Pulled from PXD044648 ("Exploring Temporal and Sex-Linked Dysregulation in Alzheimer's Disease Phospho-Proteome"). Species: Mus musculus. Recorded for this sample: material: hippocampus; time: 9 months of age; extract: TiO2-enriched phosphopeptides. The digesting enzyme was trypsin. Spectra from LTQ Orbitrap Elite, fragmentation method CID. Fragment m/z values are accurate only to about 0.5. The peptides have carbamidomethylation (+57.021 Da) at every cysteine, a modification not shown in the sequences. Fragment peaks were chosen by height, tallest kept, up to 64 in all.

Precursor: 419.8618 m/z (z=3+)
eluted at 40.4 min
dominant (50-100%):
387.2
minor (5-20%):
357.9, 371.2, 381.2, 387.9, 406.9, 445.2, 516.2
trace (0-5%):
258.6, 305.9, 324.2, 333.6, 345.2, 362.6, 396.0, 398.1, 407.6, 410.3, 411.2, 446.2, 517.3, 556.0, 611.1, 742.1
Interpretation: RGS[Phospho]ETMAGAAVK - 0.90 / RGSET[Phospho]MAGAAVK - 0.10
These differ only in where the modification sits.
Mods: phosphorylation on S3 | Formula: C47H85N16O20PS | Monoisotopic mass: 1256.5584 Da | Precursor error: +4.1 ppm | Matched intensity: 85% | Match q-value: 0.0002 | Protein's organism: Mus musculus
Ion assignments for the first candidate:
mz,ion
258.6,y6++
324.2,y7++
362.6,b6-H2O++
371.2,y4-NH3
381.2,b3
387.2,precursor-H3PO4+++
406.9,b7++
445.2,y5
446.2,y5 13C
516.2,y6
611.1,b5
742.1,b6